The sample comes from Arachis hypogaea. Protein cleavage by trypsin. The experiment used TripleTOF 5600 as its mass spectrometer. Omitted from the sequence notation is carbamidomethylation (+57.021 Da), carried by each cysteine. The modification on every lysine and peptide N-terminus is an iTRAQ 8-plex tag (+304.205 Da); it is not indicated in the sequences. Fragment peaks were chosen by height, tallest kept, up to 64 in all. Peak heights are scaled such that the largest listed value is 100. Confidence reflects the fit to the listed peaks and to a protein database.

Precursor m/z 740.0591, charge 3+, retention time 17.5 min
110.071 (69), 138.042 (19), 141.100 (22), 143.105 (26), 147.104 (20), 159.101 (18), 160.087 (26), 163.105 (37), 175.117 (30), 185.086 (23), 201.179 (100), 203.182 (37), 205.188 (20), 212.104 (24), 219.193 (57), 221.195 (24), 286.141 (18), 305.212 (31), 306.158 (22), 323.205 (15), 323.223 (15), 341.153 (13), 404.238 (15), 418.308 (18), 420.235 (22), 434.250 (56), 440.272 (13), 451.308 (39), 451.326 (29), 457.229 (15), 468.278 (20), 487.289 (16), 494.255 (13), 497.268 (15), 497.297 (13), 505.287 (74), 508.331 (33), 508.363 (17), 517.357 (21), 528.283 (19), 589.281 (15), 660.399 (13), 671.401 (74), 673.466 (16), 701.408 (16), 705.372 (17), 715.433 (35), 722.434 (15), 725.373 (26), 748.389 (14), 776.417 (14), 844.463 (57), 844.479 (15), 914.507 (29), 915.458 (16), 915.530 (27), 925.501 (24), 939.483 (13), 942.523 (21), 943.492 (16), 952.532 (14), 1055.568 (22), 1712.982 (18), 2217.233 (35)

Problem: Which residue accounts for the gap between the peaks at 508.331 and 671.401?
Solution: The two peaks differ by 163.070; this matches tyrosine (Y), residue mass 163.063.

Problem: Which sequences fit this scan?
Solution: EAPLEAASACSGVYGK
Probability: 99%
Competing matches: none

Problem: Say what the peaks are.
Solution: y1 (451.326); y2 (508.331); y3 (671.401); y6 (914.507); b1 (434.250); b2 (505.287); b4 (715.433); b5 (844.479); b2-H2O (487.289); b8-H2O (1055.568); intact tag (305.212)